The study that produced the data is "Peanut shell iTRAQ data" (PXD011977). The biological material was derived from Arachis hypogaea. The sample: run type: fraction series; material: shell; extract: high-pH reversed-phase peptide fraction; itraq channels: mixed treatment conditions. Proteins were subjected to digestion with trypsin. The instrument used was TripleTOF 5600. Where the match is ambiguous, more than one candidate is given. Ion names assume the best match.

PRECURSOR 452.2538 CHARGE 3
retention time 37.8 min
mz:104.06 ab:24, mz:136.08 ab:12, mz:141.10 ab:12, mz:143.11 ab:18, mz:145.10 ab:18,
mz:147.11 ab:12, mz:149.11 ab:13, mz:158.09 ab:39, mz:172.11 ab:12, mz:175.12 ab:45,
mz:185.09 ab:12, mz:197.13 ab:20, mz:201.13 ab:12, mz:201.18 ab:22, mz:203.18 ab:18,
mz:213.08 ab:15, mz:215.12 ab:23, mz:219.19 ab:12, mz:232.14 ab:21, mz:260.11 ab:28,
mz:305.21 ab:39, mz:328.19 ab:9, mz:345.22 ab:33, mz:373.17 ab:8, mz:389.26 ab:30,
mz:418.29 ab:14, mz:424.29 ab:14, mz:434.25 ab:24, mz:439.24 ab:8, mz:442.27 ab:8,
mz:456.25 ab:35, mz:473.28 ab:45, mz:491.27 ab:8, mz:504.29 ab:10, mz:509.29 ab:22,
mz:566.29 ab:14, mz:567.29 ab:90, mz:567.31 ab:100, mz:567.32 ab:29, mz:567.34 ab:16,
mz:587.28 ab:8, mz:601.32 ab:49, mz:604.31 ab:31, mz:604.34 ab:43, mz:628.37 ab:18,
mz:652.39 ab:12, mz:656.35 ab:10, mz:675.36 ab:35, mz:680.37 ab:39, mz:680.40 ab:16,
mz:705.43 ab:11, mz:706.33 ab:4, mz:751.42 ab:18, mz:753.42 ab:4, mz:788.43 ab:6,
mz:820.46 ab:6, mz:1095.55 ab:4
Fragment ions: 175.12: y1 +R, 232.14: y2 +G, 345.22: y3 +L, 473.28: y4 +Q, 604.31: y5 +M, 675.36: y6 +A, 788.43: y7 +L, 567.31: b2 +[+304.2054]-FD, 680.40: b3 +L, 751.42: b4 +A, 158.09: y1-NH3, 215.12: y2-NH3, 328.19: y3-NH3, 456.25: y4-NH3, 587.28: y5-NH3, 424.29: a1, 652.39: a3, 260.11: int MQ, 104.06: M immonium, 305.21: tag ion
Top candidate: [+304.2054]-FDLAMQLGR
Probability: 0.99
PTMs: an iTRAQ 8-plex tag on the N-terminus
Error: +1.0 ppm
Share of listed intensity explained: 46%
Backbone bonds with an ion: 7 of 8
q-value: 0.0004
Measured neutral mass: 1353.740 Da
Order not fixed by the main ion series: F1-D2